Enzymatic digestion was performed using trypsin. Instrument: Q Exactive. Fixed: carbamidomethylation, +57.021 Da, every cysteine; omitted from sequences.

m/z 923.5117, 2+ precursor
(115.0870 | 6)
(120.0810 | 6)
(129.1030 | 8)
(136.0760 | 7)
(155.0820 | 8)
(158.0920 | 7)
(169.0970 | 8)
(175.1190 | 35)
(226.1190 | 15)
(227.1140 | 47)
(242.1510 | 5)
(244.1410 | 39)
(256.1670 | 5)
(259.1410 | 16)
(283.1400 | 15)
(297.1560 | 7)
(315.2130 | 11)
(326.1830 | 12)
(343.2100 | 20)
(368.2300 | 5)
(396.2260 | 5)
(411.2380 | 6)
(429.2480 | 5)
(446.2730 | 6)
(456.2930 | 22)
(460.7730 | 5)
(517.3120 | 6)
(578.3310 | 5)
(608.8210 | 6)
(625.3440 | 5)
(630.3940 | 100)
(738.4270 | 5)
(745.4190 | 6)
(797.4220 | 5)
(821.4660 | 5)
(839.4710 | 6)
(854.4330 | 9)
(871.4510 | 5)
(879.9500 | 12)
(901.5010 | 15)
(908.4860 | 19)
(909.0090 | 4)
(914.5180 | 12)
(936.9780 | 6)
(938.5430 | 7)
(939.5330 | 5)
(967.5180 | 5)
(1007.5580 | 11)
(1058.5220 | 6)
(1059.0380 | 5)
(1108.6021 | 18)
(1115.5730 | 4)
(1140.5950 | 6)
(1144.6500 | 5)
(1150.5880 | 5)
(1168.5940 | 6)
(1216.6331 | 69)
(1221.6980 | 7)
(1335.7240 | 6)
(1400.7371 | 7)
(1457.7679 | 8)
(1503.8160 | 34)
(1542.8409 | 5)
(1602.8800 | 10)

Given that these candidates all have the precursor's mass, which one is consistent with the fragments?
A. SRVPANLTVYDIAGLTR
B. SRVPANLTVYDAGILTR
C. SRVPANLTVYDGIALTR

The answer is A.

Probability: 99%
Identified fragments: 136.0760 [imm(Y)], 158.0920 [y1-NH3], 169.0970 [internal PA], 175.1190 [y1], 227.1140 [b2-NH3], 242.1510 [internal IAG], 244.1410 [b2], 259.1410 [y2-NH3], 283.1400 [internal PAN], 315.2130 [a3], 326.1830 [b3-NH3], 343.2100 [b3], 396.2260 [internal PANL], 411.2380 [b8-H2O++], 429.2480 [y4-NH3], 446.2730 [y4], 460.7730 [b9-H2O++], 517.3120 [y5], 608.8210 [b11++], 625.3440 [b6], 630.3940 [y6], 738.4270 [b7], 745.4190 [y7], 821.4660 [b8-H2O], 839.4710 [b8], 908.4860 [y8], 914.5180 [p-H2O++], 938.5430 [b9], 1007.5580 [y9], 1108.6021 [y10], 1216.6331 [b11], 1221.6980 [y11], 1335.7240 [y12], 1457.7679 [b14], 1503.8160 [y14], 1602.8800 [y15]